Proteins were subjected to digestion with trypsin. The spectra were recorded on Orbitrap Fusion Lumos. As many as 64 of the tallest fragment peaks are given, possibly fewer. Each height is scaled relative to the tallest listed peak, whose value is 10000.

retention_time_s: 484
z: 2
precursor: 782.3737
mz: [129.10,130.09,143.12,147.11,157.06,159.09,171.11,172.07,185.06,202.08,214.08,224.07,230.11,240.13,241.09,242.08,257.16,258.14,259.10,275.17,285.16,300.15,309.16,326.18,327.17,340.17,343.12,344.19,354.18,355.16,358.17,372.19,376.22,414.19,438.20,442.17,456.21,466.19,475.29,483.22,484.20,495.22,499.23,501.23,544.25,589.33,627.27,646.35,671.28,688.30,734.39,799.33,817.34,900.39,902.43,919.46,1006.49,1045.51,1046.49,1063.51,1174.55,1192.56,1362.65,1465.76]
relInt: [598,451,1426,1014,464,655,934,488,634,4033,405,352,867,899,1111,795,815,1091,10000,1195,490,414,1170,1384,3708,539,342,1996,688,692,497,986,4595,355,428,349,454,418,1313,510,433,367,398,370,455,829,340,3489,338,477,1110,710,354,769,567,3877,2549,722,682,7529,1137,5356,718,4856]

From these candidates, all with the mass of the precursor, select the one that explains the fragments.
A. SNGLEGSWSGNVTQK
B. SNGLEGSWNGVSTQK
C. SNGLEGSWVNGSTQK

SNGLEGSWSGNVTQK, option A.

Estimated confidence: confident
Annotation:
- b3, 259.10
- y10, 1063.51
- y11, 1192.56
- y3, 376.22
- b2, 202.08
- y8, 919.46
- y6, 646.35
- y9, 1006.49
- a4, 344.19
- int. GL-CO, 143.12
- y4, 475.29
- y2, 275.17
- y11-H2O, 1174.55
- b3-H2O, 241.09
- y2-NH3, 258.14
- y1, 147.11
- b4, 372.19
- int. GL, 171.11
- int. TQ, 230.11
- y5, 589.33
- y2-H2O, 257.16
- b3-NH3, 242.08
- b9-H2O, 900.39
- y10-H2O, 1045.51
- y13, 1362.65
- b4-NH3, 355.16
- b4-H2O, 354.18
- y10-NH3, 1046.49
- immonium W, 159.09
- b2-NH3, 185.06
- y1-H2O, 129.10
- y8-NH3, 902.43
- b5-H2O, 483.22
- int. SGNV, 358.17
- int. NGL, 285.16
- int. NG, 172.07
- y1-NH3, 130.09
- b5-NH3, 484.20
- int. GLE, 300.15
- b5, 501.23
- b7-H2O, 627.27